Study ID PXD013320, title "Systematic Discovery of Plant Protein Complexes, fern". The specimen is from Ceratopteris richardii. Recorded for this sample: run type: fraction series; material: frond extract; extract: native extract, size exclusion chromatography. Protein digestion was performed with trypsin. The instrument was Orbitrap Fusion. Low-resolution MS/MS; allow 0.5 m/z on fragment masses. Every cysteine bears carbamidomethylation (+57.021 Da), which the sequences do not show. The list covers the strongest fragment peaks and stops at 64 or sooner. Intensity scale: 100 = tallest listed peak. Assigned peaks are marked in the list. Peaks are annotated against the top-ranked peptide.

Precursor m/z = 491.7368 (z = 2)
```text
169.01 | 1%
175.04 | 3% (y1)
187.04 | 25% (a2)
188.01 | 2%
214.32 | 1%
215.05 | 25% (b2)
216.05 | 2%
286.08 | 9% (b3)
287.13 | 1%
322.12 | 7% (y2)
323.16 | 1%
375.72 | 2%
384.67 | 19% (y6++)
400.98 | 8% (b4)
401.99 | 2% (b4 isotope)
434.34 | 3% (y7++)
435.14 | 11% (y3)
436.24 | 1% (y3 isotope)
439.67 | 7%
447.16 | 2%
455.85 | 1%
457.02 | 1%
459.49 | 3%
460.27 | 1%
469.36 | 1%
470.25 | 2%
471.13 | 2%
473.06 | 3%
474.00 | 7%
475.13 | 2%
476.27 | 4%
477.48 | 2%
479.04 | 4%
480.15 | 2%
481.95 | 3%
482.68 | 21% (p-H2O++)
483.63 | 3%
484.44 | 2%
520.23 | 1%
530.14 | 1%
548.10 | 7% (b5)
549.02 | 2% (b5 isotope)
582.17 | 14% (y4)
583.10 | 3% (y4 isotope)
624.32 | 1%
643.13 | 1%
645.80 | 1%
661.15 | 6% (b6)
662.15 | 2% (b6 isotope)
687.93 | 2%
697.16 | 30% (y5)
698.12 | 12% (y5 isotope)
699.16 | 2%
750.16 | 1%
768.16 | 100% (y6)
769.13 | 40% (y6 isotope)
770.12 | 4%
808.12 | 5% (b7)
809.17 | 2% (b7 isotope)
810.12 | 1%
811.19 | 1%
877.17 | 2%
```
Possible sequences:
* DVADFIM[Oxidation]R [confident, 99%]
Modified residues: oxidation on M7; Mass error: +0.1 ppm; Matched intensity: 81%; Backbone bonds with an ion: 7 of 7; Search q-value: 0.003; Protein's organism: Ceratopteris richardii; Precursor neutral mass: 981.459 Da; Order taken from the database: none